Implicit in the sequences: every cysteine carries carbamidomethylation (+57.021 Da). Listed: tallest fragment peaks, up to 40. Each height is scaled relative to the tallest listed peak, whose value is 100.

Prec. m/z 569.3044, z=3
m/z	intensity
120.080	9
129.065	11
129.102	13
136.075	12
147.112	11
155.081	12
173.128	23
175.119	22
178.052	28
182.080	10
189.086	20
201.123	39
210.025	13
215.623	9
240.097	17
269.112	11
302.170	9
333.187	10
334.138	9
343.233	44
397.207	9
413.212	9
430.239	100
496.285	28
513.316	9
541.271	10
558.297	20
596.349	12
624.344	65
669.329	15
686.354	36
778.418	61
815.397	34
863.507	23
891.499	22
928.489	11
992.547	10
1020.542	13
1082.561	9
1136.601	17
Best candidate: RPLEQPGLEQQPSAR
Estimated probability: 0.99
Modified residues: none; Precursor error: +0.4 ppm; Intensity explained: 64%; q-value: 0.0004; Source protein: Vinexin (Sorbs3, Q9R1Z8); Protein positions: 366-380; Species: Mus musculus
Marked peaks:
120.080	9	none
129.065	11	none
129.102	13	none
136.075	12	none
147.112	11	none
155.081	12	internal PG
173.128	23	none
175.119	22	y(1)
178.052	28	none
182.080	10	none
189.086	20	none
201.123	39	none
210.025	13	none
215.623	9	y(4)²⁺
240.097	17	none
269.112	11	none
302.170	9	none
333.187	10	y(3)
334.138	9	none
343.233	44	none
397.207	9	internal PGLE
413.212	9	y(4)-NH3
430.239	100	y(4)
496.285	28	b(4)
513.316	9	none
541.271	10	y(5)-NH3
558.297	20	y(5)
596.349	12	a(5)
624.344	65	b(5)
669.329	15	y(6)-NH3
686.354	36	y(6)
778.418	61	b(7)
815.397	34	y(7)
863.507	23	a(8)
891.499	22	b(8)
928.489	11	y(8)
992.547	10	a(9)
1020.542	13	b(9)
1082.561	9	y(10)
1136.601	17	none

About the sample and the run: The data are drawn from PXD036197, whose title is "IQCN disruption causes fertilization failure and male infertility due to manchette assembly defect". The sample material stems from Mus musculus. Sample details: strain: C57BL/6J; material: testis; time: 8 weeks of age; extract: calmodulin immunoprecipitation eluate. Proteolytic enzyme: trypsin. MS instrument: Q Exactive HF. Fragments with a clear isotope pattern were recalculated as singly charged ions.